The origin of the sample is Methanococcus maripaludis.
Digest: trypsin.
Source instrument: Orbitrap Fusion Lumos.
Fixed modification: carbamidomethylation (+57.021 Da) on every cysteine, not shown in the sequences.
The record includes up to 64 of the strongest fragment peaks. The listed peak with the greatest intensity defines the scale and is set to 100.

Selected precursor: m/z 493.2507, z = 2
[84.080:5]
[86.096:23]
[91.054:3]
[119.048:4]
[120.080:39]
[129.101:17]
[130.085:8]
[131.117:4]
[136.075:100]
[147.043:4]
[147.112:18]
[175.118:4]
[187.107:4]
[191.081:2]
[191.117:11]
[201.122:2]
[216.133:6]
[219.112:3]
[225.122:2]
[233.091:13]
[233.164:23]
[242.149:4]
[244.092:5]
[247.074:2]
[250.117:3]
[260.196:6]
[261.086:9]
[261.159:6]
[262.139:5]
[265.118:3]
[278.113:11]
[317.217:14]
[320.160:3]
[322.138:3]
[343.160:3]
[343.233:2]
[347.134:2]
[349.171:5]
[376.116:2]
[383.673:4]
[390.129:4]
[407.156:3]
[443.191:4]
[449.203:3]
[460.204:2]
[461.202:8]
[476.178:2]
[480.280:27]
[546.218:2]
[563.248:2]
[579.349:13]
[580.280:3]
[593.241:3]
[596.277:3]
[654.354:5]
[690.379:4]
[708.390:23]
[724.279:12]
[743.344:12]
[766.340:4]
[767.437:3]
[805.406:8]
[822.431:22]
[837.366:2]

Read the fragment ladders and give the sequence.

For the precursor at m/z 493.2507 in charge state 2+, the neutral mass is 984.487 Da.

The y ions, taken from the C-terminus, build up from water plus a proton (19.018):
y1 147.112: +128.094 = K
y2 260.196: +113.084 = L/I
y3 317.217: +57.021 = G
y4 480.280: +163.063 = Y
y5 579.349: +99.069 = V
y6 708.390: +129.041 = E
y7 822.431: +114.041 = N
Going from the last y ion to the whole peptide (MH+): 163.06 = Y

Beginning at a proton (1.007), read the b ions from the N-terminus:
b2 278.113: +277.106 = a gap (could be N + Y, in either order)
b3 407.156: +129.043 = E

YNEVYGIK, calculated mass 984.492 Da, is the peptide that was matched. The steps do not tell L from I, so the letters chosen there are not shown by the ladders.

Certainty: 99%
Matched peaks: 147.11 y1+, 260.20 y2+, 317.22 y3+, 480.28 y4+, 579.35 y5+, 708.39 y6+, 822.43 y7+, 278.11 b2+, 407.16 b3+, 129.10 y1-H2O+, 130.09 y1-NH3+, 690.38 y6-H2O+, 805.41 y7-NH3+, 261.09 b2-NH3+, 390.13 b3-NH3+, 250.12 a2+, 244.09 int NE, 320.16 int VYG, 343.16 int NEV, 449.20 int EVYG, 84.08 imm K-NH3, 86.10 imm L/I, 136.08 imm Y